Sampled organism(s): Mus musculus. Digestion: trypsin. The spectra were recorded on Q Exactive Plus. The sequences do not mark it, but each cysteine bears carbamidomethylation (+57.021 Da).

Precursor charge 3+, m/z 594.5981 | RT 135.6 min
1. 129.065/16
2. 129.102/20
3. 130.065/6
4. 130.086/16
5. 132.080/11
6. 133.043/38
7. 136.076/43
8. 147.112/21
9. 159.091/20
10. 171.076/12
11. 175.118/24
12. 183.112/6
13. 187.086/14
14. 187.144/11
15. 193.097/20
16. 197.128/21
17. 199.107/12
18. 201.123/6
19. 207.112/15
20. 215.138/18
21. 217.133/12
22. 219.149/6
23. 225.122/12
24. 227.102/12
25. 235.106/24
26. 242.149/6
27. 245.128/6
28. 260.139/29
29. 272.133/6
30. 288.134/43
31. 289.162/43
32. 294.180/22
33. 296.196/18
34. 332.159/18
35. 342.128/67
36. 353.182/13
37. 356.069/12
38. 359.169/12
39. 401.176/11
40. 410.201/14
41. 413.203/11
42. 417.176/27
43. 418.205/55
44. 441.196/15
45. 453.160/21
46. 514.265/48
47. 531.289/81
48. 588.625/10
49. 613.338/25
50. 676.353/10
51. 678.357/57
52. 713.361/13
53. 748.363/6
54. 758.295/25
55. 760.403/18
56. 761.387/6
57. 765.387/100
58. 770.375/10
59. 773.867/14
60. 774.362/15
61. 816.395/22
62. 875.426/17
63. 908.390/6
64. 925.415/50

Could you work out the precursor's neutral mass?
Mass (neutral) 1780.772 Da, computed as (m/z − 1.00728) × 3.

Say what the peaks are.
133.043 is imm(C(cam)) | 159.091 is imm(W) | 175.118 is y1 | 199.107 is internal EP-CO | 207.112 is internal SF-CO | 227.102 is internal EP | 235.106 is internal SF | 260.139 is a2 | 272.133 is y2-NH3 | 288.134 is b2 | 289.162 is y2 | 342.128 is internal PED | 401.176 is y3-NH3 | 417.176 is b3 | 418.205 is y3 | 441.196 is internal PEDV | 514.265 is y4-NH3 | 531.289 is y4 | 678.357 is y5 | 748.363 is y6-NH3 | 758.295 is b6 | 765.387 is y6 | 908.390 is y7-NH3 | 925.415 is y7

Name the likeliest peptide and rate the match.
TWEPEDVCSFLENR - 0.99